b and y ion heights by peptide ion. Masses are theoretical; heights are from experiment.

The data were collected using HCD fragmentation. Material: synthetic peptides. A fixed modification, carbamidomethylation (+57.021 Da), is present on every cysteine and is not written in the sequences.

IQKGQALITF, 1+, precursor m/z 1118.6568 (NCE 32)
739.446   100 (b7)
852.530   89 (b8)
626.362   69 (b6)
242.150   48 (b2)
877.514   43 (y8)
953.578   36 (b9)
555.325   29 (b5)
427.266   19 (b4)

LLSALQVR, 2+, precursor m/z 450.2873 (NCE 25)
673.399   100 (y6)
227.175   20 (b2)
515.330   8 (y4)
586.367   8 (y5)
786.483   8 (y7)
402.246   5 (y3)
314.207   2 (b3)
385.245   2 (b4)
393.745   2 (y7 2+)
274.187   1 (y2)
175.119   1 (y1)
337.203   1 (y6 2+)
258.169   1 (y4 2+)
498.329   1 (b5)
293.687   1 (y5 2+)
626.387   1 (b6)

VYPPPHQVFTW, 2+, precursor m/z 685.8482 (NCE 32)
306.145   100 (y2)
1108.557   91 (y9)
205.097   90 (y1)
1011.505   65 (y8)
554.782   57 (y9 2+)
263.139   40 (b2)
914.452   20 (y7)
817.399   12 (y6)
506.256   5 (y8 2+)
680.340   4 (y5)
819.415   4 (b7)
552.282   3 (y4)
1065.552   3 (b9)
360.192   2 (b3)
918.483   2 (b8)

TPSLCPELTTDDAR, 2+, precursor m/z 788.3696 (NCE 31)
1017.485   100 (y9)
1177.515   38 (y10)
246.156   31 (y2)
199.108   15 (b2)
1377.631   13 (y12)
286.140   12 (b3)
678.305   11 (y6)
737.846   11 (y13 2+)
559.254   10 (b5)
399.224   10 (b4)
791.389   10 (y7)
1290.599   9 (y11)
589.261   8 (y10 2+)
361.183   7 (y3)
509.246   5 (y9 2+)
920.432   5 (y8)
577.258   4 (y5)
175.119   4 (y1)
999.482   3 (b9)
898.434   1 (b8)
476.210   1 (y4)